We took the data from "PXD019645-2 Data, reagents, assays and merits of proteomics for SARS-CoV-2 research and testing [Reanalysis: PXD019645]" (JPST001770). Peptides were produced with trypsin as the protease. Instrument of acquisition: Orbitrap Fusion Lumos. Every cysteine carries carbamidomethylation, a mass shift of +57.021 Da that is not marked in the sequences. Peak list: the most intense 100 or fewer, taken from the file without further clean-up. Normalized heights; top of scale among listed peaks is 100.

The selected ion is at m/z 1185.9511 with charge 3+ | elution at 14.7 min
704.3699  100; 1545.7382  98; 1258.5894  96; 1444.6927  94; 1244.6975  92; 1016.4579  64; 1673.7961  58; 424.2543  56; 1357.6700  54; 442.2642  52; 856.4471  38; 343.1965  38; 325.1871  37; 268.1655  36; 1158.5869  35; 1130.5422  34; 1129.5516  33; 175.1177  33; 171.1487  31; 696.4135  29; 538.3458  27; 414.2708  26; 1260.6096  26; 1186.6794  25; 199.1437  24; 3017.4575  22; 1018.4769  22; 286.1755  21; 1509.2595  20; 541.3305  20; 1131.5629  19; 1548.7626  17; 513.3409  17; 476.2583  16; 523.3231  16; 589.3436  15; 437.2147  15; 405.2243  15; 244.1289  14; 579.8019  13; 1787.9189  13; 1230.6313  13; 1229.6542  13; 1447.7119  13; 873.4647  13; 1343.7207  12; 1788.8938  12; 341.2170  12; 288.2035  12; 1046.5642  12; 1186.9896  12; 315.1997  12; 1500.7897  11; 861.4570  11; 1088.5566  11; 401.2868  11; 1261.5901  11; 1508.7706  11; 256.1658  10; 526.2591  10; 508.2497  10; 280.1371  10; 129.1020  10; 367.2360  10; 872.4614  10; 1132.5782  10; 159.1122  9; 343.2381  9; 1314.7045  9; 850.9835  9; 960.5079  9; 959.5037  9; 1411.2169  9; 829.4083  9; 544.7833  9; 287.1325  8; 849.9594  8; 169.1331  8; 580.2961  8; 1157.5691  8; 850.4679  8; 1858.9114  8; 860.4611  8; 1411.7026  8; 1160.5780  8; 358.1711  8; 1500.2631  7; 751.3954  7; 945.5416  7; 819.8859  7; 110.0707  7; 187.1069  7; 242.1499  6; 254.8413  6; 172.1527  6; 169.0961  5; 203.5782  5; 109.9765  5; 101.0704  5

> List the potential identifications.
- VVSVGVPVAHALDPASQAALQTSVELCCGTHLLR | secure, 99%

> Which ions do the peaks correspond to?
Imm-Q at 101.0704; Imm-H at 110.0707; VS-CO internal at 159.1122; PA internal at 169.0961; a2 at 171.1487; a2 isotope at 172.1527; y1 at 175.1177; VS internal at 187.1069; b2 at 199.1437; LQ internal at 242.1499; SVG internal at 244.1289; VGV internal at 256.1658; b3-H2O at 268.1655; AHA internal at 280.1371; b3 at 286.1755; ASQ internal at 287.1325; y2 at 288.2035; LQT-H2O internal at 325.1871; LQT internal at 343.1965; ASQA internal at 358.1711; b4-H2O at 367.2360; y3 at 401.2868; PVAH internal at 405.2243; a5 at 414.2708; b5-H2O at 424.2543; HALD internal at 437.2147; b5 at 442.2642; PVAHA internal at 476.2583; a6 at 513.3409; b6-H2O at 523.3231; PASQAA internal at 526.2591; y4 at 538.3458; b6 at 541.3305; PVAHAL internal at 589.3436; y6 at 696.4135; b18++ at 849.9594; b18++ isotope at 850.4679; y7 at 856.4471; b10 at 945.5416; y8 at 1016.4579; y9 at 1129.5516; b13 at 1244.6975; y10 at 1258.5894; y11 at 1357.6700; y12 at 1444.6927; y13 at 1545.7382; y29-H2O++ at 1548.7626; y14 at 1673.7961

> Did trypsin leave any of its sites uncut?
It has none.

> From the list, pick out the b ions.
b2, b3, b5, b6, b10, b13 and b18.

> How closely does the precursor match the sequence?
We calculate m/z 1185.9519, so the error is -0.6 ppm.

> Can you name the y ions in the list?
y1, y2, y3, y4, y6, y7, y8, y9, y10, y11, y12, y13 and y14.